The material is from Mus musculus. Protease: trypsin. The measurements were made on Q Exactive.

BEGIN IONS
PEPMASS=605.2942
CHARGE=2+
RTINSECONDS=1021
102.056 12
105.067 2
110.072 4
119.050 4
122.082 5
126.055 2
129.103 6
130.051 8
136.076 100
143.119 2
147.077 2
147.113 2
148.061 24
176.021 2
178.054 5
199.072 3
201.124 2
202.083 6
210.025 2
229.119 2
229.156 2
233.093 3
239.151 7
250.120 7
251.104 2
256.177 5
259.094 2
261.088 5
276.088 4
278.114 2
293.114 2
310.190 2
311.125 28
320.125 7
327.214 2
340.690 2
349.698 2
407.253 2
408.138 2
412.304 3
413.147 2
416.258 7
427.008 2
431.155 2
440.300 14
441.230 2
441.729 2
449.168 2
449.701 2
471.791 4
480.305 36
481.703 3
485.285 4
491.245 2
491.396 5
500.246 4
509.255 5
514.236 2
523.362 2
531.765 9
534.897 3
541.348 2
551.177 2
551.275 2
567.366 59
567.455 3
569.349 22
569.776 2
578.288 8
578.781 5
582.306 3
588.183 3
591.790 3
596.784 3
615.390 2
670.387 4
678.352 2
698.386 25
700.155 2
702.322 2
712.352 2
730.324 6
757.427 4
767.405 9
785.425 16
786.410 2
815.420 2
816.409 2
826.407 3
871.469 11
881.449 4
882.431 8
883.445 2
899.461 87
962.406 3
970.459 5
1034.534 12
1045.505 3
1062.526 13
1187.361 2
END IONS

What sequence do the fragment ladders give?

A precursor at m/z 605.2942 with charge 2+ means a neutral mass of 1208.574 Da.

b ladder (N-terminus first), start = proton (1.007):
b2 256.177: +255.170 = perhaps R + V (order unknown)
b3 327.214: +71.037 = A
b4 440.300: +113.086 = L/I
b6 698.386: +258.086 = possibly E + E
b7 785.425: +87.039 = S
b8 899.461: +114.036 = N
b9 1062.526: +163.065 = Y
The gap from the last b ion to the whole peptide (MH+, less water) is 129.04, which corresponds to E

Partial sequence: [255.170]AL[258.086]SNYE. L is written for L/I.

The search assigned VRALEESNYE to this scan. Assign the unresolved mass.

255.170: VR, 255.170 by calculation
258.086: EE, 258.085 by calculation
The peptide's calculated mass is 1208.567 Da.

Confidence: 0.99
Ion assignments: [(102.06, "imm(E)"), (130.05, "y1-H2O"), (136.08, "imm(Y)"), (148.06, "y1"), (202.08, "int. SN"), (239.15, "b2-NH3"), (250.12, "int. NY-CO"), (256.18, "b2"), (259.09, "int. EE"), (278.11, "int. NY"), (293.11, "y2-H2O"), (310.19, "b3-NH3"), (311.13, "y2"), (327.21, "b3"), (340.69, "b6-H2O²⁺"), (349.70, "b6²⁺"), (408.14, "y3-NH3"), (412.30, "a4"), (440.30, "b4"), (441.23, "b8-H2O²⁺"), (531.77, "b9²⁺"), (596.78, "parent-NH3²⁺"), (670.39, "a6"), (698.39, "b6"), (757.43, "a7"), (767.41, "b7-H2O"), (785.43, "b7"), (871.47, "a8"), (881.45, "b8-H2O"), (882.43, "b8-NH3"), (899.46, "b8"), (1034.53, "a9"), (1045.51, "b9-NH3"), (1062.53, "b9")]